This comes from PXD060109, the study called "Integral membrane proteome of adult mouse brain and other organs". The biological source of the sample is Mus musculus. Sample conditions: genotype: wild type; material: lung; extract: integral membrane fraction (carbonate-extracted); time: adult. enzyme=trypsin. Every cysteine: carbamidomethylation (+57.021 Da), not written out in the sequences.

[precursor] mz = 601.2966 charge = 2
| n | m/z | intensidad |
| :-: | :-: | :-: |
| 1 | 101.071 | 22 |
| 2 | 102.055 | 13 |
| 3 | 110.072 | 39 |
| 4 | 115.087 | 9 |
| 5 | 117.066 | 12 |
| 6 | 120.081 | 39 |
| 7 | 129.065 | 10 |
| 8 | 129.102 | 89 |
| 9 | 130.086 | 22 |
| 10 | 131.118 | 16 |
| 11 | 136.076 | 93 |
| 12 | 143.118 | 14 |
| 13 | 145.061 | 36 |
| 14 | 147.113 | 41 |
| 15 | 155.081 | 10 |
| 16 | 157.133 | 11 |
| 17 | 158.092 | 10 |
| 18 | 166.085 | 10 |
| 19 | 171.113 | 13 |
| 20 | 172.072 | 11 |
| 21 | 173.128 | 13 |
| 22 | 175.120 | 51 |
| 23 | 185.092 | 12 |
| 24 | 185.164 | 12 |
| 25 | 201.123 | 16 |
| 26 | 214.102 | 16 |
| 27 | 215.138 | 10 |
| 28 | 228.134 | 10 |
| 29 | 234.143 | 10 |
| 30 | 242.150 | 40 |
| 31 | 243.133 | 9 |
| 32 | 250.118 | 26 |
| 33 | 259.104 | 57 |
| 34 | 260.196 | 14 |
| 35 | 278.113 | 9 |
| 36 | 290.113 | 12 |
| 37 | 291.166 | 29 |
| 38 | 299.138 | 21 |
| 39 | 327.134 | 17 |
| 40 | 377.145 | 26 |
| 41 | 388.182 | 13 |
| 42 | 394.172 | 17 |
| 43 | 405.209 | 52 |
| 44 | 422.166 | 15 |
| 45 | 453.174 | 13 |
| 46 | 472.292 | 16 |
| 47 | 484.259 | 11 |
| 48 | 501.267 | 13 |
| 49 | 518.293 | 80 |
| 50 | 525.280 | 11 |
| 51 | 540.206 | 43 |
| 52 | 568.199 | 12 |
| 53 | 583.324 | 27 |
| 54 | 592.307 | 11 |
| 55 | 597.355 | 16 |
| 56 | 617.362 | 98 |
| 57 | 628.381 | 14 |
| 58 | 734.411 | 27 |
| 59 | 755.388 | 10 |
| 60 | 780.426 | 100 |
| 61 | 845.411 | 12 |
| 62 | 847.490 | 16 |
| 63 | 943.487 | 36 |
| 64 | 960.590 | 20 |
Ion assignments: 147.113: y1, 234.143: y2, 291.166: y3, 405.209: y4, 518.293: y5, 617.362: y6, 780.426: y7, 943.487: y8, 145.061: b2, 259.104: b3, 422.166: b4, 129.102: y1-H2O, 130.086: y1-NH3, 388.182: y4-NH3, 501.267: y5-NH3, 568.199: b5-NH3, 117.066: a2, 394.172: a4, 172.072: int(GN), 228.134: int(LN), 250.118: int(NY-CO), 278.113: int(NY), 299.138: int(YY-CO), 327.134: int(YY), 136.076: immonium Y
Assignment: SGNYYVLNGSK
Conf.: 0.99
Other contenders: nothing close
Formula: C53H80N14O18 | Calculated monoisotopic mass: 1200.5775 Da | Mass error: +1.0 ppm | Matched intensity: 57% | Cleavages seen: 9 of 10 | Taxon: Mus musculus | Stretches of unproven order: S1-G2